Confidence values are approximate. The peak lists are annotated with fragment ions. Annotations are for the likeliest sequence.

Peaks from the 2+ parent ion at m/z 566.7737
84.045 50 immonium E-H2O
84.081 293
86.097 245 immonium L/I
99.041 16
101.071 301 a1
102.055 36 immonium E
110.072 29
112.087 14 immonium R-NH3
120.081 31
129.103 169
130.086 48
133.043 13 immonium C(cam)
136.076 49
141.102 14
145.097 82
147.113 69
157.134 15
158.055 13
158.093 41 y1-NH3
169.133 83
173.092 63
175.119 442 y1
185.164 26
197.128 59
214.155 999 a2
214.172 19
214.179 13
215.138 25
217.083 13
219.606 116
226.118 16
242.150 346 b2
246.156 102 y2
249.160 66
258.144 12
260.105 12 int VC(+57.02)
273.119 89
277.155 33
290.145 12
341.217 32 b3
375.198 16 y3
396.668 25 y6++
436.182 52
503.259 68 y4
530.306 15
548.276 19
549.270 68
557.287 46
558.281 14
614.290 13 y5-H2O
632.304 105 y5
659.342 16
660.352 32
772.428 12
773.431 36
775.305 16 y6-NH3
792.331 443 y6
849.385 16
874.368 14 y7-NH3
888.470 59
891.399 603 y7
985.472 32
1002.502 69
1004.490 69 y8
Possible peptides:
1) (+57.02)-ALVC(+57.02)EQEAR (0.85)
2) something unlisted (0.15)
Calculated monoisotopic mass: 1131.5343 Da | Mass error: -1.2 ppm | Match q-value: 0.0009 | Precursor neutral mass: 1131.533 Da | Residues the ladder does not order: none

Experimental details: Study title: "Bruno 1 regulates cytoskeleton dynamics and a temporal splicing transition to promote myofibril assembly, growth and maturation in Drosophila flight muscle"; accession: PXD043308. The sample material stems from Drosophila melanogaster. Experimental condition: material: flight muscle. Enzymatic digestion was performed using trypsin. The peptide ions were fragmented by HCD; the mass spectrometer was Q Exactive HF.